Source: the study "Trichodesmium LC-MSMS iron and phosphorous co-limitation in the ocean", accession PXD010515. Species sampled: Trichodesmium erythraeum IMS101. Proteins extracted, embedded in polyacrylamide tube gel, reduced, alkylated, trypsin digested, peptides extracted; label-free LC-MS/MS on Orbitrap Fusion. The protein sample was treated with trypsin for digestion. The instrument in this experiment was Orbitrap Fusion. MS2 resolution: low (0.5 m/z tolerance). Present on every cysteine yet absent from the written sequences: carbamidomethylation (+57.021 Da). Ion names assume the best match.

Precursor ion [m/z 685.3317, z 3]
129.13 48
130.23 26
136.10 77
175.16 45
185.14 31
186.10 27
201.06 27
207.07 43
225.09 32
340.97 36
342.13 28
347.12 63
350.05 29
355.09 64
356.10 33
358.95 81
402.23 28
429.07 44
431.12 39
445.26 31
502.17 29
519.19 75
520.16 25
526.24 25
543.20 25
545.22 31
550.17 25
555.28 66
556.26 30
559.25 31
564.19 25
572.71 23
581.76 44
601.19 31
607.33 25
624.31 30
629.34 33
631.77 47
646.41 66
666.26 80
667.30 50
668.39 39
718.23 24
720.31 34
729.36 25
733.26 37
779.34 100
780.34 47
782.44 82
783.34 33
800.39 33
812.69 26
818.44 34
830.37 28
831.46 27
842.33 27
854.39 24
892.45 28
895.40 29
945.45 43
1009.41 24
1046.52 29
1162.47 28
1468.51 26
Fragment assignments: 175.16 is y1+, 347.12 is y3+, 519.19 is y5+, 666.26 is y6+, 779.34 is y7+, 892.45 is y8+, 402.23 is b4+, 1162.47 is b11+, 581.76 is b11++, 854.39 is b16++, 502.17 is y5-NH3+, 572.71 is b11-H2O++, 564.19 is y10++ or b16-H2O+++, 780.34 is y7+ isotope
Peptide call: KEGSGKPEDSFILFGDGDR [very strong, 99%]
PTMs: none | Calculated mass: 2052.9752 Da | Precursor error: -1.0 ppm | Share of listed intensity explained: 26% | Backbone bonds with an ion: 7 of 18 | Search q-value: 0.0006 | From protein: Tetratricopeptide TPR_2 (Tery_0607, Q118M3) | Taxon: Trichodesmium erythraeum